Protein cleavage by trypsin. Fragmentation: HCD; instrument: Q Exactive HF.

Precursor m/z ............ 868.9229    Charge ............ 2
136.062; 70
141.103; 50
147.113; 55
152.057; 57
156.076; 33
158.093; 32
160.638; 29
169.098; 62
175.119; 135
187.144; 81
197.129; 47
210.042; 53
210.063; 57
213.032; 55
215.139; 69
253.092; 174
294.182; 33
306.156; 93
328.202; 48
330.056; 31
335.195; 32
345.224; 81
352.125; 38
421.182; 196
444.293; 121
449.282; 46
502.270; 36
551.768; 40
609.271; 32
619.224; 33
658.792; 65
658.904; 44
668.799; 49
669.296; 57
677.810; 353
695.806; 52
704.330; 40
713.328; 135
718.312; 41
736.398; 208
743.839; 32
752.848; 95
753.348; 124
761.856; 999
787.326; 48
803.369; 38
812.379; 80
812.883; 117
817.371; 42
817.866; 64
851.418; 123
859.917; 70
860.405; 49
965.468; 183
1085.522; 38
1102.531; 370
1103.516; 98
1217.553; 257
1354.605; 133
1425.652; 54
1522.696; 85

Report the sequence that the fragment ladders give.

Neutral mass 1735.831 Da (precursor m/z 868.9229, 2+).

The y ladder begins at 19.018 (water plus a proton) and is read from the C-terminus:
y1 175.119: +156.101 = R
y3 345.224: +170.105 = a gap consistent with A + V, or G + L/I
y4 444.293: +99.069 = V
y6 736.398: +292.105 = a gap consistent with E + Y
y7 851.418: +115.020 = D
y8 965.468: +114.050 = N
y9 1102.531: +137.063 = H
y10 1217.553: +115.022 = D
y11 1354.605: +137.052 = H
y12 1425.652: +71.047 = A
y13 1522.696: +97.044 = P
MH+ minus the last y ion: 214.14 = a gap consistent with L/I + T

Result: [gap 214.14]PAHDHND[gap 292.105]V[gap 170.105]R, incomplete where a mass is shown.

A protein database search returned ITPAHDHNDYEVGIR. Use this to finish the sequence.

IT weighs 214.132, for the gap of 214.14.
YE weighs 292.106, for the gap of 292.105.
GI weighs 170.106, for the gap of 170.105.
The whole peptide comes to 1735.828 Da, against 1735.831 measured.

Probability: 99%
Ion assignments:
175.119 y1 +R
345.224 y3 +GI
444.293 y4 +V
736.398 y6 +YE
851.418 y7 +D
965.468 y8 +N
1102.531 y9 +H
551.768 y9++
1217.553 y10 +D
1354.605 y11 +H
677.810 y11++
1425.652 y12 +A
713.328 y12++
1522.696 y13 +P
761.856 y13++
812.379 y14++ +T
215.139 b2 +IT
158.093 y1-NH3
328.202 y3-NH3
668.799 y11-H2O++
669.296 y11-NH3++
704.330 y12-H2O++
752.848 y13-H2O++
753.348 y13-NH3++
803.369 y14-H2O++
197.129 b2-H2O
294.182 b3-H2O
187.144 a2
859.917 p-H2O++
860.405 p-NH3++
141.103 int(PA-CO)
169.098 int(PA)
253.092 int(HD)
306.156 int(PAH)
421.182 int(PAHD)
812.883 y14++ 13C